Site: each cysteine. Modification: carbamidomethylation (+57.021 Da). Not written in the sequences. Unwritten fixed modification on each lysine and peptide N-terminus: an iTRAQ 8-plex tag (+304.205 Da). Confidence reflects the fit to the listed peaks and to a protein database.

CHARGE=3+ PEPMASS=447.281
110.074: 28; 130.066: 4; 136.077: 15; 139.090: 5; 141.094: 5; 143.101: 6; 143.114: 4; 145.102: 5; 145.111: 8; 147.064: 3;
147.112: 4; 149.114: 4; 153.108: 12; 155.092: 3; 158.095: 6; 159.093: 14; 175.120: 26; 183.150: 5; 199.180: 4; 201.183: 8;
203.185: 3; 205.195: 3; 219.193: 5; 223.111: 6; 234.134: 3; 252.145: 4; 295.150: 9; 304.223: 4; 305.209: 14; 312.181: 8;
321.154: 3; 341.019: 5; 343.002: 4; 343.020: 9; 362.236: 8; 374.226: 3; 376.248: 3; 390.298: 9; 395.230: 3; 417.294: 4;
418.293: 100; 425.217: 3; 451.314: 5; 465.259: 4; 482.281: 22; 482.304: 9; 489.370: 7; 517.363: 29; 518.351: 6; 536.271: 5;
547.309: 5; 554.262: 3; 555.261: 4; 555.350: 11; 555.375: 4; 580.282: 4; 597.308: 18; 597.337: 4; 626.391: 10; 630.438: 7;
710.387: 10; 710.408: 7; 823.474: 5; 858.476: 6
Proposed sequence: LVLLDGIHR, confident, 99%
Chemical formula: C54[13C]7H106N17[15N]O15
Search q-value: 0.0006
From protein: VWFA domain-containing protein (VWA8, A0ABI7Y807)
Position in protein: 510-518
Species: Felis catus
Peak assignments:
Imm-H	110.074
y1-NH3	158.095
y1	175.120
y2-NH3	295.150
cleaved tag	305.209
y2	312.181
a1	390.298
b1	418.293
y4-NH3	465.259
y4	482.281
a2	489.370
b2	517.363
y5-NH3	580.282
y5	597.308
b3	630.438
y6	710.387
y7	823.474

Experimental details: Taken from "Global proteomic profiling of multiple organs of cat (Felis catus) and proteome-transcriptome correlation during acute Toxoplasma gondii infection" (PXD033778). Species sampled: Felis catus. Recorded for this sample: time: 7 days post-infection. Digested with trypsin. Run on TripleTOF 5600.